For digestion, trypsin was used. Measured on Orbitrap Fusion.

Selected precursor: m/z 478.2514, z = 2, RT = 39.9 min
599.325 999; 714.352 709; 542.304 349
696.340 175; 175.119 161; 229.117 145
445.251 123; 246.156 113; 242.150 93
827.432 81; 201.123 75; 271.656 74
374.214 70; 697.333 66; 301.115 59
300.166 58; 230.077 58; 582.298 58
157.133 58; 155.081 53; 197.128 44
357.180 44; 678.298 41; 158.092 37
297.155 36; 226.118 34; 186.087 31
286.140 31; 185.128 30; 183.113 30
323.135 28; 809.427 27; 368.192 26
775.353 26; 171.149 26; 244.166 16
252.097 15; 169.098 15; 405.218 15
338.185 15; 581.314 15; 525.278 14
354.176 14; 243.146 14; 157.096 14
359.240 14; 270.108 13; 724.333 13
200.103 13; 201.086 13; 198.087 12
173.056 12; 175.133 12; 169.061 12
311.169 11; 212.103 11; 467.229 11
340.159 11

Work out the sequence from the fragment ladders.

The precursor is at m/z 478.2514, its charge is 2+, and its neutral mass is 954.488 Da.

The y ions, taken from the C-terminus, build up from water plus a proton (19.018):
y1 175.119: +156.101 = R
y2 246.156: +71.037 = A
y3 374.214: +128.058 = Q
y4 445.251: +71.037 = A
y5 542.304: +97.053 = P
y6 599.325: +57.021 = G
y7 714.352: +115.027 = D
y8 827.432: +113.080 = L/I
Mass difference, last y ion to MH+: 128.06 = a gap, perhaps Q, or A + G

b series from the N-terminal end, starting value H+ (1.007):
b ion 242.150: +241.143 = a gap, perhaps L/I + Q
b ion 357.180: +115.030 = D

The steps fix {128.06}LDGPAQAR, where a mass stands for residues that they leave open. Each L may be isoleucine.

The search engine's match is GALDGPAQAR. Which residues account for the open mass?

128.06 Da is GA, whose residues add up to 128.059.
The peptide's calculated mass is 954.488 Da.

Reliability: almost certain, 99%
Ions assigned:
| m/z | ion |
|---|---|
| 155.081 | GP internal |
| 157.133 | AL-28 internal |
| 158.092 | y1-17 |
| 169.098 | PA internal |
| 173.056 | DG internal |
| 175.119 | y1 |
| 185.128 | AL internal |
| 200.103 | AQ internal |
| 201.123 | LD-28 internal |
| 226.118 | GPA internal |
| 229.117 | LD internal |
| 242.150 | b3 |
| 246.156 | y2 |
| 270.108 | DGP internal |
| 271.656 | y5^2 |
| 286.140 | LDG internal |
| 297.155 | PAQ internal |
| 300.166 | y6^2 |
| 354.176 | GPAQ internal |
| 357.180 | b4 |
| 368.192 | PAQA internal |
| 374.214 | y3 |
| 405.218 | y8-18^2 |
| 445.251 | y4 |
| 525.278 | y5-17 |
| 542.304 | y5 |
| 599.325 | y6 |
| 696.340 | y7-18 |
| 697.333 | y7-17 |
| 714.352 | y7 |
| 809.427 | y8-18 |
| 827.432 | y8 |